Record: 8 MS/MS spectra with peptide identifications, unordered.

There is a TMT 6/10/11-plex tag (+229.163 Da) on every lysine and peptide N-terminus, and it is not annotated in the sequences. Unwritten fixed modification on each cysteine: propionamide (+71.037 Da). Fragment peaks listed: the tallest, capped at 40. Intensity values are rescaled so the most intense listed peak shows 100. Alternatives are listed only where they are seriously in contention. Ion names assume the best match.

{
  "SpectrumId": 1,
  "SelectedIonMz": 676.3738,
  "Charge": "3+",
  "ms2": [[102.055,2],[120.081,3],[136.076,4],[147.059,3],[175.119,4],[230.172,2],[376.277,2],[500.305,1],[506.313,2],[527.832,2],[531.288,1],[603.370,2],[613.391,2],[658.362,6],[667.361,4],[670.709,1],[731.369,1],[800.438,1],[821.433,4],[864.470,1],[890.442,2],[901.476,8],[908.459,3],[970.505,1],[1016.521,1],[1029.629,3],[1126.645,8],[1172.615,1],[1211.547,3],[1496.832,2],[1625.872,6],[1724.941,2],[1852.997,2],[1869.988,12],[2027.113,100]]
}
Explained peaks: 102.055: imm E | 175.119: y1 | 230.172: tag ion | 500.305: b3 | 506.313: b7++ | 531.288: y4 | 613.391: b4 | 731.369: y6 | 901.476: y8 | 1126.645: b8 | 1172.615: y10 | 1496.832: b12 | 1625.872: b13 | 1724.941: b14 | 1852.997: b15 | 2027.113: parent
Proposed peptides:
1. AQALLERDGLAEEVQR [0.99]
Theoretical neutral mass: 2026.1010 Da | Share of listed intensity explained: 71%

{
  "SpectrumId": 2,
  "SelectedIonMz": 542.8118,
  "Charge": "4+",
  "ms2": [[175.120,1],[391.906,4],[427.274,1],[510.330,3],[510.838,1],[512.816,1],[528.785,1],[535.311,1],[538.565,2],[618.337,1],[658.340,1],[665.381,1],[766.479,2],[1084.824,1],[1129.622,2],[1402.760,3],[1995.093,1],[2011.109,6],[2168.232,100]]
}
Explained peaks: 175.120: y1 | 427.274: b6++ | 538.565: parent-NH3++++ | 658.340: y9++ | 665.381: b14+++ | 766.479: y4 | 1129.622: y7 | 1402.760: b11 | 2168.232: parent
Proposed peptides:
1. IIPGSRADFSEAYKR [0.90]
Theoretical neutral mass: 2167.2155 Da | Share of listed intensity explained: 84%

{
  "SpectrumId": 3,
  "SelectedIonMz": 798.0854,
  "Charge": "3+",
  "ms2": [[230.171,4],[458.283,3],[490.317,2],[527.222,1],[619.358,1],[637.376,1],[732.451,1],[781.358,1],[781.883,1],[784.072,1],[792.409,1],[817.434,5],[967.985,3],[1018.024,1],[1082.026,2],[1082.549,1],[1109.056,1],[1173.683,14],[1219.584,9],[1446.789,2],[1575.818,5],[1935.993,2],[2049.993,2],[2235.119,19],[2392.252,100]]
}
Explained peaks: 230.171: tag ion | 458.283: b2 | 490.317: y2 | 619.358: y3 | 732.451: y4 | 781.358: b12++ | 792.409: parent-NH3+++ | 817.434: b5 | 967.985: y15++ | 1173.683: y8 | 1219.584: b9 | 1446.789: y11 | 1575.818: y12 | 2049.993: y16 | 2392.252: parent
Proposed peptides:
1. LDLMDEGTDARDVLENK [0.99]
Theoretical neutral mass: 2391.2357 Da | Share of listed intensity explained: 83%

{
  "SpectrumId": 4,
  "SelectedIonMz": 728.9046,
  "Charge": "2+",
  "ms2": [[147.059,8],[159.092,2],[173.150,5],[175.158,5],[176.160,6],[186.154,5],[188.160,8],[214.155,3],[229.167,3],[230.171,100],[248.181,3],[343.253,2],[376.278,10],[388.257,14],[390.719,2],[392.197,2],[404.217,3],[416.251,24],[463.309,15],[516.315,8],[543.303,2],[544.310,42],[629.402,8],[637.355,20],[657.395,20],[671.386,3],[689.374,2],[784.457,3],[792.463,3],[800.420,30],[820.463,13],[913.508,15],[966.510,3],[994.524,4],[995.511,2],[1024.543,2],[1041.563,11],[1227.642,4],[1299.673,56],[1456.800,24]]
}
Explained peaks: 159.092: imm W | 230.171: tag ion | 376.278: y1 | 388.257: a1 | 392.197: y4-NH3++ | 416.251: b1 | 463.309: y2 | 516.315: a2 | 544.310: b2 | 629.402: a3 | 637.355: y3 | 657.395: b3 | 792.463: a4 | 800.420: y4 | 820.463: b4 | 913.508: y5 | 1024.543: y6-NH3 | 1041.563: y6 | 1456.800: parent
Proposed peptides:
1. WQIYCSK [0.99]
Theoretical neutral mass: 1455.7950 Da | Share of listed intensity explained: 73%

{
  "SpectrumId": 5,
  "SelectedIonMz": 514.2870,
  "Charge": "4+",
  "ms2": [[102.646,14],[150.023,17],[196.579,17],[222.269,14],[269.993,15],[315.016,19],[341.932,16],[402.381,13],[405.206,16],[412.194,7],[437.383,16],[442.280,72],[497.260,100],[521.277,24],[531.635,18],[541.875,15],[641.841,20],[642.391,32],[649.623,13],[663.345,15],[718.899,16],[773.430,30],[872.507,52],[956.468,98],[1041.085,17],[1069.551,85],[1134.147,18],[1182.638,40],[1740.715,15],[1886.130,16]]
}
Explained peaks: 442.280: y4 | 642.391: y6 | 773.430: y7 | 872.507: y8 | 956.468: b7 | 1069.551: b8 | 1182.638: b9
Proposed peptides:
1. EHSSTANIIVMSLPVAR [0.90]
Theoretical neutral mass: 2053.1193 Da | Share of listed intensity explained: 47%

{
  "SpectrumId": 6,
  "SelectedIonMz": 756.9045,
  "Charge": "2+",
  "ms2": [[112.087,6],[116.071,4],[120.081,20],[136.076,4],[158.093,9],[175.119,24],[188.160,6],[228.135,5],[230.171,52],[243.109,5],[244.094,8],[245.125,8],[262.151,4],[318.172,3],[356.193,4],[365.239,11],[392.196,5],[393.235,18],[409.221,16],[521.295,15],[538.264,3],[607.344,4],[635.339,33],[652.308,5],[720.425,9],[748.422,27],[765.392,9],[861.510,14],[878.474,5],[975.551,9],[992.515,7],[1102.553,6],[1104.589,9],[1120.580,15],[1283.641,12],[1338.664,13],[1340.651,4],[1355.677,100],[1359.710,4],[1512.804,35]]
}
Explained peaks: 112.087: imm R-NH3 | 120.081: imm F | 136.076: imm Y | 158.093: y1-NH3 | 175.119: y1 | 228.135: int. NL | 230.171: tag ion | 243.109: int. QN | 244.094: int. NE | 245.125: y2-NH3 | 262.151: y2 | 356.193: int. QNL | 365.239: a1 | 392.196: y3-NH3 | 393.235: b1 | 409.221: y3 | 521.295: b2 | 538.264: y4 | 607.344: a3 | 635.339: b3 | 652.308: y5 | 720.425: a4 | 748.422: b4 | 765.392: y6 | 861.510: b5 | 878.474: y7 | 975.551: b6 | 992.515: y8 | 1104.589: b7 | 1120.580: y9 | 1512.804: parent
Proposed peptides:
1. YQNLLNEFSR [0.99]
Theoretical neutral mass: 1511.7935 Da | Share of listed intensity explained: 72%

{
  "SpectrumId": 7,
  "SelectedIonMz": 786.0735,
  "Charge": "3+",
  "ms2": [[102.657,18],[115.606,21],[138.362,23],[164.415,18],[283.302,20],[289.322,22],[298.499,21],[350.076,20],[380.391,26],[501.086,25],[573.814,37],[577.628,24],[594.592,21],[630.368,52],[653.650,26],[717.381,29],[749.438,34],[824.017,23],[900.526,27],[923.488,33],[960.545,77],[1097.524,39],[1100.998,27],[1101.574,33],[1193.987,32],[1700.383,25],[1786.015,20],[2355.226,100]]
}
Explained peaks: 573.814: b5++ | 717.381: b7++ | 960.545: b4 | 1097.524: y6
Proposed peptides:
1. KEEDWICCACQK [0.90]
Theoretical neutral mass: 2355.1994 Da | Share of listed intensity explained: 21%

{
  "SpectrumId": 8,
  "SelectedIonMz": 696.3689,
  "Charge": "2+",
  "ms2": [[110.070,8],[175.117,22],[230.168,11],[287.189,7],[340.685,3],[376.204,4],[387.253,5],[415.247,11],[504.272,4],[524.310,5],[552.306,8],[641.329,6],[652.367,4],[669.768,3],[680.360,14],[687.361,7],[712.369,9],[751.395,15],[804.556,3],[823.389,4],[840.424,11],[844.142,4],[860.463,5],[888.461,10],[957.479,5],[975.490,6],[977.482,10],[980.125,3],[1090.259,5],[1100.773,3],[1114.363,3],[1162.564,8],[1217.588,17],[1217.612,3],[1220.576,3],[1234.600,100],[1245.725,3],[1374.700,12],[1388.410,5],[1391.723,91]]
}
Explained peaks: 110.070: imm H | 175.117: y1 | 230.168: tag ion | 287.189: b1 | 376.204: b5++ | 387.253: a2 | 415.247: b2 | 504.272: y4 | 524.310: a3 | 552.306: b3 | 641.329: y5 | 652.367: a4 | 680.360: b4 | 687.361: parent-H2O++ | 712.369: y6 | 751.395: b5 | 823.389: y7-NH3 | 840.424: y7 | 860.463: a6 | 888.461: b6 | 957.479: b7-H2O | 975.490: b7 | 977.482: y8 | 1217.612: b9 | 1391.723: parent
Proposed peptides:
1. GQHQAHSLER [0.99]
Theoretical neutral mass: 1390.7268 Da | Share of listed intensity explained: 62%

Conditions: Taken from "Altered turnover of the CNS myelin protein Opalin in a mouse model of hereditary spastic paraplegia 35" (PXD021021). The material is from Mus musculus. Protein cleavage by trypsin. The spectra were recorded on LTQ Orbitrap Velos. Peaks come from MaxQuant's processed lists, in which most multiply charged fragments are given as 1+.